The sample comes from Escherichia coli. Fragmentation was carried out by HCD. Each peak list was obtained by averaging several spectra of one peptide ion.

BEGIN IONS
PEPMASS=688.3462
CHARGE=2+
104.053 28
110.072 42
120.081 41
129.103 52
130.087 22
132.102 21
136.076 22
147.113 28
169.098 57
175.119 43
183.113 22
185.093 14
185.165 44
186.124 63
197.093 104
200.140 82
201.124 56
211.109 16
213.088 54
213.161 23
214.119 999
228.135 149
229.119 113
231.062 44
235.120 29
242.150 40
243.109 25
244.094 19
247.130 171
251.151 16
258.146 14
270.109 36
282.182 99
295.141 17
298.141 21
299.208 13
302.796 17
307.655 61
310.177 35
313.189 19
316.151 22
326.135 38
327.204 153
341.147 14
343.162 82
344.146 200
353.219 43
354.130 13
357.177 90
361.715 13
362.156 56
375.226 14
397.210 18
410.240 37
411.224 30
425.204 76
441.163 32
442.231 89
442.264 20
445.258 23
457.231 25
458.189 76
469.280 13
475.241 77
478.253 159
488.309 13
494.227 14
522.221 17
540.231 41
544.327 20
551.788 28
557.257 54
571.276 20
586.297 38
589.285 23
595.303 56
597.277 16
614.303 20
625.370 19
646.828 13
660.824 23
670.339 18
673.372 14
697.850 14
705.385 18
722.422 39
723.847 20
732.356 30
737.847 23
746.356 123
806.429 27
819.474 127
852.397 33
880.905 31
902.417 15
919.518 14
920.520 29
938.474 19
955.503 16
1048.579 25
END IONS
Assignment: N[Deamidated]PDGATPPHIVEK (prob. 90%)
Mods: deamidation on N1
Chemical formula: C60H94N16O21
Calculated monoisotopic mass: 1374.6779 Da
Explained intensity: 10%
Protein: Glutamate-pyruvate aminotransferase AlaC (alaC, P77434)
Location: 45-57
Peaks accounted for:
110.072  H immonium
129.103  y1-H2O
130.087  y1-NH3
147.113  y1
185.093  a2
213.088  b2
258.146  y2-H2O
361.715  y6++
375.226  y3
410.240  y7++
488.309  y4
625.370  y5
722.422  y6
819.474  y7
920.520  y8
1048.579  y10